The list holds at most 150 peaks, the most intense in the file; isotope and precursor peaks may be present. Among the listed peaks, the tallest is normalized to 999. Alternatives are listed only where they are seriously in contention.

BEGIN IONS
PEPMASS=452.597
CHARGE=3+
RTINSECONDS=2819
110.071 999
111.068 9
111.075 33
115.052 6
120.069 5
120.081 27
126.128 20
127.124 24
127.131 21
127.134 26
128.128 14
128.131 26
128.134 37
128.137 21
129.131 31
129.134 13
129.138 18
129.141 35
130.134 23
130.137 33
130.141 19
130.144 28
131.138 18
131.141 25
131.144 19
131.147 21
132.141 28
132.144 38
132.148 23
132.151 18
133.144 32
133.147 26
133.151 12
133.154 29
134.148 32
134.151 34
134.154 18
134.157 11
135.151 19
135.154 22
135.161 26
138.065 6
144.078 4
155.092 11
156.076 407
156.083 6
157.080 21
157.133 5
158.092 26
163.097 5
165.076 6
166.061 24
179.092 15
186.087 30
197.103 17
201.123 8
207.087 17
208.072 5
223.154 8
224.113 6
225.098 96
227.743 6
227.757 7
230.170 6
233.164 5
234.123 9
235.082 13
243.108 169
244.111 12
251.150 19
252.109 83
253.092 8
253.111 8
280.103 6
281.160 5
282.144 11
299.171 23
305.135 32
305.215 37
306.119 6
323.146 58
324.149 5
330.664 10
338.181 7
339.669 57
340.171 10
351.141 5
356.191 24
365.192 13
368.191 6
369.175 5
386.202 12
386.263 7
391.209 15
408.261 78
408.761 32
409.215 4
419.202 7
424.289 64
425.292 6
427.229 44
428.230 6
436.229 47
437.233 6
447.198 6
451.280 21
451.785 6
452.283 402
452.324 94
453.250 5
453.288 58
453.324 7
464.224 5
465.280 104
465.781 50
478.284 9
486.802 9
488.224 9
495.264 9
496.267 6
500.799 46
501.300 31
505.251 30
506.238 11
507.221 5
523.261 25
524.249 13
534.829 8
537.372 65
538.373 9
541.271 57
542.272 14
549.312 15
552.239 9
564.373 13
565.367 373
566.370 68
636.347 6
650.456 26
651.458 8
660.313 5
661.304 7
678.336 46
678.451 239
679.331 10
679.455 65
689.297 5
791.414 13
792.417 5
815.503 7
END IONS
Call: [TMTpro]-FIIHNALSH, 99%
Monoisotopic mass: 1354.7682 Da
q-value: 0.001
From protein: Calmodulin-regulated spectrin-associated protein 3 (CAMSAP3, Q9P1Y5)
Measured neutral mass: 1354.769 Da
Fragment matches:
156.076: y1
243.108: y2
356.191: y3
427.229: y4
541.271: y5
678.336: y6
339.669: y6++
791.414: y7
565.367: b2
678.451: b3
815.503: b4
408.261: b4++
465.280: b5++
500.799: b6++
138.065: y1-H2O
225.098: y2-H2O
338.181: y3-H2O
409.215: y4-H2O
523.261: y5-H2O
524.249: y5-NH3
660.313: y6-H2O
661.304: y6-NH3
330.664: y6-H2O++
424.289: a1
537.372: a2
650.456: a3
158.092: internal NA-CO
186.087: internal NA
201.123: internal LS
223.154: internal IH-CO
224.113: internal HN-CO
251.150: internal IH
252.109: internal HN
299.171: internal NAL
323.146: internal HNA
365.192: internal IHN
386.202: internal NALS
436.229: internal IHNA
110.071: immonium H
120.081: immonium F
305.215: whole tag
126.128: reporter ion
127.124: reporter ion
127.131: reporter ion
127.134: reporter ion
128.128: reporter ion
128.131: reporter ion
128.134: reporter ion
128.137: reporter ion
129.131: reporter ion
129.134: reporter ion
129.138: reporter ion
129.141: reporter ion
130.134: reporter ion
130.137: reporter ion
130.141: reporter ion
130.144: reporter ion
131.138: reporter ion
131.141: reporter ion
131.144: reporter ion
131.147: reporter ion
132.141: reporter ion
132.144: reporter ion
132.148: reporter ion
132.151: reporter ion
133.144: reporter ion
133.147: reporter ion
133.151: reporter ion
133.154: reporter ion
134.148: reporter ion
134.151: reporter ion
134.154: reporter ion
134.157: reporter ion
135.151: reporter ion
135.154: reporter ion
135.161: reporter ion
111.075: immonium H isotope
157.080: y1 isotope
244.111: y2 isotope
253.111: internal HN isotope
324.149: internal HNA isotope
340.171: y6++ isotope
408.761: b4++ isotope
425.292: a1 isotope
428.230: y4 isotope
437.233: internal IHNA isotope
465.781: b5++ isotope
501.300: b6++ isotope
538.373: a2 isotope
542.272: y5 isotope
566.370: b2 isotope
651.458: a3 isotope
679.455: b3 isotope
792.417: y7 isotope

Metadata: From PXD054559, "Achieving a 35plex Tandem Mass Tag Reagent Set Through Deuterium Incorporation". Sampled organism(s): Homo sapiens. Sample details: material: cells. Protease for the digest: trypsin. Precursors were fragmented using HCD.